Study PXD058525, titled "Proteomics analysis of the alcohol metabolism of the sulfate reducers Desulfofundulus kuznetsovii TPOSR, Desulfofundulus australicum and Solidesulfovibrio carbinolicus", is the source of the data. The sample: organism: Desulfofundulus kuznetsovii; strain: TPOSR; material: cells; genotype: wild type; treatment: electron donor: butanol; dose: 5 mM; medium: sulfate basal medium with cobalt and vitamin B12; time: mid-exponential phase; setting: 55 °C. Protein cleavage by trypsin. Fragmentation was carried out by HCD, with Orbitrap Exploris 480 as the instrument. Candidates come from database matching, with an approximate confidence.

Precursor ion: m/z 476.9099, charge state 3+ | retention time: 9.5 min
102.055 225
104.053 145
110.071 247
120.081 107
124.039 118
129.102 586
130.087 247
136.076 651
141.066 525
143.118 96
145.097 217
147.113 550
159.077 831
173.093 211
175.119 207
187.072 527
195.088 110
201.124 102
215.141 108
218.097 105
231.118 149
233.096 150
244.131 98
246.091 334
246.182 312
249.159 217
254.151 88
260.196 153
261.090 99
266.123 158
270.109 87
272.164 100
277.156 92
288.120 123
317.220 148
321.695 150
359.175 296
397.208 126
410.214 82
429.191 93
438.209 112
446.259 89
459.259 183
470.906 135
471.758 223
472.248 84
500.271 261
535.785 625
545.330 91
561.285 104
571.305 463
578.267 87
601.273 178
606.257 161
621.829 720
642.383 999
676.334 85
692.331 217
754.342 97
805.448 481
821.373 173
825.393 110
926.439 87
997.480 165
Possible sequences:
1. GETAAGHYPVEAVK	high
Chemical formula: C63H97N17O21 | Theoretical neutral mass: 1427.7045 Da | Intensity explained: 66% | Bond coverage: 12 of 13 | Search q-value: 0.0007 | Cleavage: one end was not made by the enzyme | Order not fixed by the main ion series: G1-E2
Interpreted peaks:
102.055 225 E immonium
104.053 145 unknown
110.071 247 H immonium
120.081 107 unknown
124.039 118 unknown
129.102 586 y1-H2O
130.087 247 y1-NH3
136.076 651 Y immonium
141.066 525 unknown
143.118 96 unknown
145.097 217 TA-CO internal
147.113 550 y1
159.077 831 a2
173.093 211 TA internal
175.119 207 unknown
187.072 527 b2
195.088 110 GH internal
201.124 102 unknown
215.141 108 unknown
218.097 105 unknown
231.118 149 unknown
233.096 150 unknown
244.131 98 TAA internal
246.091 334 unknown
246.182 312 y2
249.159 217 unknown
254.151 88 unknown
260.196 153 unknown
261.090 99 unknown
266.123 158 AGH internal
270.109 87 b3-H2O
272.164 100 unknown
277.156 92 unknown
288.120 123 b3
317.220 148 y3
321.695 150 y6++
359.175 296 unknown
397.208 126 PVEA internal
410.214 82 unknown
429.191 93 AGHY internal
438.209 112 unknown
446.259 89 y4
459.259 183 unknown
470.906 135 parent-H2O+++
471.758 223 y8++
472.248 84 unknown
500.271 261 y9++
535.785 625 y10++
545.330 91 y5
561.285 104 unknown
571.305 463 y11++
578.267 87 unknown
601.273 178 unknown
606.257 161 unknown
621.829 720 y12++
642.383 999 y6
676.334 85 unknown
692.331 217 unknown
754.342 97 unknown
805.448 481 y7
821.373 173 unknown
825.393 110 unknown
926.439 87 unknown
997.480 165 unknown